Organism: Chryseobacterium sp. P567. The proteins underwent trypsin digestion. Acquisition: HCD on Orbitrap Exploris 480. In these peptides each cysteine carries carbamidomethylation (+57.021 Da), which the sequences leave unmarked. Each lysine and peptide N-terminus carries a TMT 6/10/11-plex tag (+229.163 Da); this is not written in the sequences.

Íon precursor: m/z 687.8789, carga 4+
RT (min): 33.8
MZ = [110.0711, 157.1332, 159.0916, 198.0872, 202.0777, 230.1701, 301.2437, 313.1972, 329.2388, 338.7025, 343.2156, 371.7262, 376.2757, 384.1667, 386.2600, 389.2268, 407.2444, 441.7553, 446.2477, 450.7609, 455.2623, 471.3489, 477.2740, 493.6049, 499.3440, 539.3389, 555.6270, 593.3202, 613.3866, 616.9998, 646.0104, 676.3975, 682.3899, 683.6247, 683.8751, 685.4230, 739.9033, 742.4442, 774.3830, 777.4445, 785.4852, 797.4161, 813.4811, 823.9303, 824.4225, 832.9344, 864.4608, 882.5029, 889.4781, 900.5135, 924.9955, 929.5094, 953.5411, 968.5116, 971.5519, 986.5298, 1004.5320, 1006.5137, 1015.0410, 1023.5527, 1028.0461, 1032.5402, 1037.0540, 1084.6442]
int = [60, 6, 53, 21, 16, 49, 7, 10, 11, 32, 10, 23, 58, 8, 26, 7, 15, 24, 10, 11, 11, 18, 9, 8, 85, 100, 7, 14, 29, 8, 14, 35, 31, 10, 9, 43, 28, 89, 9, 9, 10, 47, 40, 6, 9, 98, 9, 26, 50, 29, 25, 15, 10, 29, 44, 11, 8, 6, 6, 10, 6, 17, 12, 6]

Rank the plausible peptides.
VGIWGASALADDKDNTHYK
Estimated confidence: almost certain

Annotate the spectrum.
376.2757 y1, 539.3389 y2, 676.3975 y3, 338.7025 y3^2, 777.4445 y4, 389.2268 y4^2, 446.2477 y5^2, 1006.5137 y6, 682.3899 y7^2, 455.2623 y7^3, 739.9033 y8^2, 493.6049 y8^3, 797.4161 y9^2, 832.9344 y10^2, 555.6270 y10^3, 889.4781 y11^2, 593.3202 y11^3, 924.9955 y12^2, 616.9998 y12^3, 968.5116 y13^2, 646.0104 y13^3, 1032.5402 y15^2, 329.2388 b1, 386.2600 b2, 499.3440 b3, 685.4230 b4, 742.4442 b5, 813.4811 b6, 900.5135 b7, 971.5519 b8, 1084.6442 b9, 929.5094 b14^2, 986.5298 b15^2, 1037.0540 b16^2, 823.9303 y10-H2O^2, 824.4225 y10-NH3^2, 882.5029 b7-H2O, 953.5411 b8-H2O, 1028.0461 b16-H2O^2, 301.2437 a1, 471.3489 a3, 785.4852 a6, 683.6247 precursor-NH3^4, 110.0711 imm(H), 159.0916 imm(W), 230.1701 tag ion, 683.8751 precursor-NH3^4 M+1